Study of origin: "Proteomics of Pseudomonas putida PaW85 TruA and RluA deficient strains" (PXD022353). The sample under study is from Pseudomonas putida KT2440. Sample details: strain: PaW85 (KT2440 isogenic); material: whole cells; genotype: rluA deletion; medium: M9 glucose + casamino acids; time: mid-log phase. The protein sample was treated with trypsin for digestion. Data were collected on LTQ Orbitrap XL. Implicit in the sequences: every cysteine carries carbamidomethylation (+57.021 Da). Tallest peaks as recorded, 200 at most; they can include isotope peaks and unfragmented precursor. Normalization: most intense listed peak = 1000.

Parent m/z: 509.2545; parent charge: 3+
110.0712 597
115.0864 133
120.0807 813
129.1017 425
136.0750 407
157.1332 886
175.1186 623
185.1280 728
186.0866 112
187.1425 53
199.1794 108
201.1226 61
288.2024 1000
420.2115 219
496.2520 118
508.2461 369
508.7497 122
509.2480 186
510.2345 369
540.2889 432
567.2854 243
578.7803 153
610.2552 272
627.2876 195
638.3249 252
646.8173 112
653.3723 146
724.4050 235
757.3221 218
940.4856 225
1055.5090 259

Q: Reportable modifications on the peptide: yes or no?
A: No, nothing to report.

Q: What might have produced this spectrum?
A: LAANTDSEALHDLR, highly likely, 90%

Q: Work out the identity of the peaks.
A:
imm. H	110.0712
a2	157.1332
y1	175.1186
b2	185.1280
int AN	186.0866
y2	288.2024
y4	540.2889
y10++	578.7803
y11-NH3++	627.2876
y5	653.3723
y6	724.4050
y8	940.4856
y9	1055.5090

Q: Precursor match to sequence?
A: Against the calculated m/z of 509.2584, the error is -7.6 ppm.